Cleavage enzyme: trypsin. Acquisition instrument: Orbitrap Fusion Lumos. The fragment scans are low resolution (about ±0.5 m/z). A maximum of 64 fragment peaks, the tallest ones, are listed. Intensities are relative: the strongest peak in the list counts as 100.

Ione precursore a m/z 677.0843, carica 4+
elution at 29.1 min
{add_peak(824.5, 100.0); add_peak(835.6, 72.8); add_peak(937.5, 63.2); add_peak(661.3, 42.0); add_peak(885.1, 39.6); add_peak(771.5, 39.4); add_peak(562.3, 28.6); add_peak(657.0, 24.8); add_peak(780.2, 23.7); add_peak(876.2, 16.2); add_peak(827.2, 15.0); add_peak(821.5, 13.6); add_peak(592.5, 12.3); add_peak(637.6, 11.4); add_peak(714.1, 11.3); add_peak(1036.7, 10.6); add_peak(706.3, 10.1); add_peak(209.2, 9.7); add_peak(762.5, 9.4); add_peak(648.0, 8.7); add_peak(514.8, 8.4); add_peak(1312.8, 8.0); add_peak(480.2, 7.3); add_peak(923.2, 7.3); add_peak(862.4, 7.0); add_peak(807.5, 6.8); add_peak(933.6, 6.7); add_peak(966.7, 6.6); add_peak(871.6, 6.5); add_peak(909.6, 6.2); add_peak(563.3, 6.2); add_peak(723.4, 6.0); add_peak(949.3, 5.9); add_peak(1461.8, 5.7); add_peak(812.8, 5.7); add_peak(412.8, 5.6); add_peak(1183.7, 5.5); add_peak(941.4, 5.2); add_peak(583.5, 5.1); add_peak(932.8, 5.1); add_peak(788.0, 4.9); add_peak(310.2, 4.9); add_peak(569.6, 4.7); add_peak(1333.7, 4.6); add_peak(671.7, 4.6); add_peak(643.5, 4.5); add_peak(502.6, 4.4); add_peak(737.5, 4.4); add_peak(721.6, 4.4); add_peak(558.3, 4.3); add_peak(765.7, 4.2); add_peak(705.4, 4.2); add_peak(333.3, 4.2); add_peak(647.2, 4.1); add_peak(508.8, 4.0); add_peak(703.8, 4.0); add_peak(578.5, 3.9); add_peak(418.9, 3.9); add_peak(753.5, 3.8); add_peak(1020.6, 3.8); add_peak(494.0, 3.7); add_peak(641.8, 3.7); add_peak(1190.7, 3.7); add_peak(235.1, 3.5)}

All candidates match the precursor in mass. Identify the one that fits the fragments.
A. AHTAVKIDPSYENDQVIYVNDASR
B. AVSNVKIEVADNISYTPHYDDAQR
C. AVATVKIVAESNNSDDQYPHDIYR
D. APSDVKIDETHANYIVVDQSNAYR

Choose A, AHTAVKIDPSYENDQVIYVNDASR. Matched fragment ions of the b and y series: 25 for A, 2 for B, 11 for C and 6 for D.

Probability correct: 0.99
Assigned peaks: y3+ at 333.3; y5+ at 562.3; y6+ at 661.3; y7+ at 824.5; y7++ at 412.8; y8+ at 937.5; y9+ at 1036.7; b2+ at 209.2; b3+ at 310.2; b5+ at 480.2; b7+ at 721.6; b8++ at 418.9; b9+ at 933.6; b10+ at 1020.6; b11+ at 1183.7; b11++ at 592.5; b12+ at 1312.8; b12++ at 657.0; b13++ at 714.1; b14++ at 771.5; b14+++ at 514.8; b15++ at 835.6; b16++ at 885.1; y7-NH3+ at 807.5; b12-H2O++ at 648.0; b16-H2O++ at 876.2; b15-NH3++ or y22-H2O+++ at 827.2; y5+ iso1 at 563.3